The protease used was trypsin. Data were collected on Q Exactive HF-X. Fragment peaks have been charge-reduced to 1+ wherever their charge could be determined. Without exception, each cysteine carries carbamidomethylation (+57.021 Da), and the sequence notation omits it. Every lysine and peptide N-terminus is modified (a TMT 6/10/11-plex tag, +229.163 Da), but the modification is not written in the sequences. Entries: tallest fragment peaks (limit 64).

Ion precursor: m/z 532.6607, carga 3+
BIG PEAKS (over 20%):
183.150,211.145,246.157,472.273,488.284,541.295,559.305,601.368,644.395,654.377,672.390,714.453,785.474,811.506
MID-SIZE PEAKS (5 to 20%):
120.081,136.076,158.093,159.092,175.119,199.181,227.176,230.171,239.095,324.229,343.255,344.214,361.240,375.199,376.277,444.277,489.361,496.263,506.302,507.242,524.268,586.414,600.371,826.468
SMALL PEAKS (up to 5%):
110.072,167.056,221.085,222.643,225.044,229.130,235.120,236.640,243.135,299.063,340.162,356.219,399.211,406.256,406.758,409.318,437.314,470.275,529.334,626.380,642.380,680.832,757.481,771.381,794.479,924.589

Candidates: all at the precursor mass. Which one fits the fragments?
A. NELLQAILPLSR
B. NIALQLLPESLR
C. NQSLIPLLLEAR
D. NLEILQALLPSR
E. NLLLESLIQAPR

Choice C, NQSLIPLLLEAR. In terms of matched b and y ions, the counts are 2 for A, 2 for B, 14 for C, 2 for D and 2 for E.

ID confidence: 0.99
Ions assigned: y7 = 811.506; b3 = 559.305; b4 = 672.390; b3-H2O = 541.295; y5 = 601.368; int(IP-CO) = 183.150; int(IP) = 211.145; a4 = 644.395; y2 = 246.157; b2 = 472.273; y6 = 714.453; y4 = 488.284; b4-H2O = 654.377; b5 = 785.474; y1 = 175.119; int(LIP) = 324.229; tag ion = 230.171; b1 = 344.214; y3 = 375.199; int(LI) = 227.176; y1-NH3 = 158.093; int(LI-CO) = 199.181; a2 = 444.277; y2-NH3 = 229.130; y7-NH3 = 794.479; a5 = 757.481; int(LIPL) = 437.314; int(LE) = 243.135; y8 = 924.589; int(LLE) = 356.219; y4-H2O = 470.275; y7++ = 406.256